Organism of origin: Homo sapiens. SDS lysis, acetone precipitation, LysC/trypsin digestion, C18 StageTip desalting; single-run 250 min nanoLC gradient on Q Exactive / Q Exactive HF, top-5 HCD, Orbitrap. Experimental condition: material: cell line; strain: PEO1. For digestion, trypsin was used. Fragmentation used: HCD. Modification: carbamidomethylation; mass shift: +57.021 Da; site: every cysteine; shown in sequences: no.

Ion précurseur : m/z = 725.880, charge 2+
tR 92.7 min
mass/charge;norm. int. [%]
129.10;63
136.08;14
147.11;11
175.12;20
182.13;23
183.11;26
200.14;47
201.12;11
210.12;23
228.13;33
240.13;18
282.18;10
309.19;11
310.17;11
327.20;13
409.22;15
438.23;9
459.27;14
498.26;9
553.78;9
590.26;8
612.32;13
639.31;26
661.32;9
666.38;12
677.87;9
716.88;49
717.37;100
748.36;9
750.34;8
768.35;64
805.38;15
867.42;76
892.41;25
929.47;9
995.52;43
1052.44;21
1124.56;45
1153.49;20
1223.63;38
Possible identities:
1. QVVEKVETEYAR (99%)
Modifications: none
Calculated monoisotopic mass: 1449.7464 Da
Matched intensity: 70%
Bonds covered: 8 of 11
Ions assigned: 175.12 is y1, 409.22 is y3, 639.31 is y5, 768.35 is y6, 867.42 is y7, 995.52 is y8, 498.26 is y8^2, 1124.56 is y9, 1223.63 is y10, 612.32 is y10^2, 228.13 is b2, 327.20 is b3, 750.34 is y6-H2O, 553.78 is y9-H2O^2, 210.12 is b2-H2O, 309.19 is b3-H2O, 310.17 is b3-NH3, 438.23 is b4-H2O, 666.38 is b6-NH3, 200.14 is a2, 716.88 is precursor-H2O^2, 717.37 is precursor-NH3^2, 136.08 is imm. Y